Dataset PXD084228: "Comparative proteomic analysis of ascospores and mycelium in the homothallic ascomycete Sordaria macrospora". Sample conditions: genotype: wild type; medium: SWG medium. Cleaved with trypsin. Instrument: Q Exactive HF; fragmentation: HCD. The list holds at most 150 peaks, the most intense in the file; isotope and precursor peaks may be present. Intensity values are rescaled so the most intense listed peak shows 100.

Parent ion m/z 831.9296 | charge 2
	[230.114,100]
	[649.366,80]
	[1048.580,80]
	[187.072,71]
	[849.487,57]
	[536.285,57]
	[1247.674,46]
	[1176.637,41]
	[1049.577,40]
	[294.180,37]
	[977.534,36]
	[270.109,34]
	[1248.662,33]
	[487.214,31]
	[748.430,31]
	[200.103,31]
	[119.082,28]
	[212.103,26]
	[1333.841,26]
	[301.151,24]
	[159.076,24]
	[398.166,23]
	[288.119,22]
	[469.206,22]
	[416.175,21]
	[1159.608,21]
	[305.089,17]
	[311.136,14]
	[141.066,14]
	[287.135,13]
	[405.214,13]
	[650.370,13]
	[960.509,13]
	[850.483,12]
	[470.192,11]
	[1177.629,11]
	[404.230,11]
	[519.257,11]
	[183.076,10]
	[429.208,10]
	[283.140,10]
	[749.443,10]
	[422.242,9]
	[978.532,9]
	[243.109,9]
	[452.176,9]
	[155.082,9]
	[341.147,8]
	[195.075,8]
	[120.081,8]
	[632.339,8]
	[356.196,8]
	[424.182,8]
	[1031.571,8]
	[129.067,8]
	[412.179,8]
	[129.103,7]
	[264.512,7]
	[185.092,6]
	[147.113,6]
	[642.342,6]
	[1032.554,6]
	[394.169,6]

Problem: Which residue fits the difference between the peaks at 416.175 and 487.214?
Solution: Spacing 71.039 -> alanine (A), residue mass 71.037.

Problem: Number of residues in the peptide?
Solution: It contains 15 residues.

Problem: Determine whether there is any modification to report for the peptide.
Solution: No reportable modification.

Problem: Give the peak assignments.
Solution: 120.081 immonium F, 129.103 y1-H2O, 147.113 y1, 159.076 a2, 187.072 b2, 200.103 int. QA, 212.103 int. TQ-H2O, 230.114 int. TQ, 243.109 int. NQ, 270.109 b3-H2O, 283.140 int. TQA-H2O, 288.119 b3, 294.180 y2, 301.151 int. TQA, 356.196 int. LNQ, 398.166 b4-H2O, 404.230 y3-H2O, 405.214 y3-NH3, 416.175 b4, 422.242 y3, 429.208 int. TQAQ, 469.206 b5-H2O, 470.192 b5-NH3, 487.214 b5, 519.257 y4-NH3, 536.285 y4, 632.339 y5-NH3, 649.366 y5, 650.370 y5 iso1, 748.430 y6, 849.487 y7, 850.483 y7 iso1, 960.509 y8-NH3, 977.534 y8, 978.532 y8 iso1, 1048.580 y9, 1049.577 y9 iso1, 1159.608 y10-NH3, 1176.637 y10, 1247.674 y11

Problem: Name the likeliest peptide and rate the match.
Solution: GETQAQAQTVLNQFK, probability 0.99

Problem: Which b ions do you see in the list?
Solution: b2, b3, b4 and b5.

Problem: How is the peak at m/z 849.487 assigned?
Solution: m/z 849.487 is due to y7, that is, the last 7 residues (TVLNQFK), charge 1+.